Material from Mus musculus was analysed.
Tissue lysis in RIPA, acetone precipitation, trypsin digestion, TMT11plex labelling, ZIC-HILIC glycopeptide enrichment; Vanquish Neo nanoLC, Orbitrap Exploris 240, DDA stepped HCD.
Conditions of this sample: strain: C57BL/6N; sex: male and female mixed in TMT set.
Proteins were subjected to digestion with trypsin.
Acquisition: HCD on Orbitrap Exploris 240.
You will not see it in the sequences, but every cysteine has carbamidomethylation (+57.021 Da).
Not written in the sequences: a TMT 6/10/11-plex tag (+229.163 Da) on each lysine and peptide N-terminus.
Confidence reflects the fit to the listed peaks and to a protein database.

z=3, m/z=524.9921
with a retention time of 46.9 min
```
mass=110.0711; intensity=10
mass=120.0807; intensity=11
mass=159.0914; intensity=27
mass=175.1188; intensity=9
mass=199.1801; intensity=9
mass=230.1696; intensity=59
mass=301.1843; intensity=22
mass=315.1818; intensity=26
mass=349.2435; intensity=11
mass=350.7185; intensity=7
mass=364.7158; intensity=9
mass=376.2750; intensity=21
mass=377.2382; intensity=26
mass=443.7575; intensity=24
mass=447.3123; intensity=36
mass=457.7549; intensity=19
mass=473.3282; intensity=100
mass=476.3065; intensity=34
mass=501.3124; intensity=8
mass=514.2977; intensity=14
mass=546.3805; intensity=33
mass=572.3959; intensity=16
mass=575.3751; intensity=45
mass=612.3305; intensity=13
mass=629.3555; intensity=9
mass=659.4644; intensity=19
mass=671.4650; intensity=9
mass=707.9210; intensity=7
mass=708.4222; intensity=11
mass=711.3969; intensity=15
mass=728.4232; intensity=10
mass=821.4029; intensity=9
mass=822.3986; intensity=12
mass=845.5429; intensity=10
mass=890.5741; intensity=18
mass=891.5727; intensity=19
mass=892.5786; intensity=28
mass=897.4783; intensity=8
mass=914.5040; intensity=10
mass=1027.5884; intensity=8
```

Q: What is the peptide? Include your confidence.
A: RNEVWLVKA
How sure: firm

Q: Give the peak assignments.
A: 447.3123 -> y2 +KA; 546.3805 -> y3 +V; 659.4644 -> y4 +L; 845.5429 -> y5 +W; 629.3555 -> b3 +RNE; 315.1818 -> b3(2+); 728.4232 -> b4 +V; 364.7158 -> b4(2+); 914.5040 -> b5 +W; 457.7549 -> b5(2+); 1027.5884 -> b6 +L; 514.2977 -> b6(2+); 612.3305 -> b3-NH3; 711.3969 -> b4-NH3; 897.4783 -> b5-NH3; 159.0914 -> imm W; 230.1696 -> tag ion

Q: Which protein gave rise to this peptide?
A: Heme-binding protein 1 (Hebp1, Q9R257), residues 182 to 190.

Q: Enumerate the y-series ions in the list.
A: y2, y3, y4 and y5.

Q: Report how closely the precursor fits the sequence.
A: The m/z should be 524.9924 in theory, so the error is -0.6 ppm.

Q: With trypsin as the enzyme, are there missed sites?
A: The number of missed sites is 2: after R1 and K8.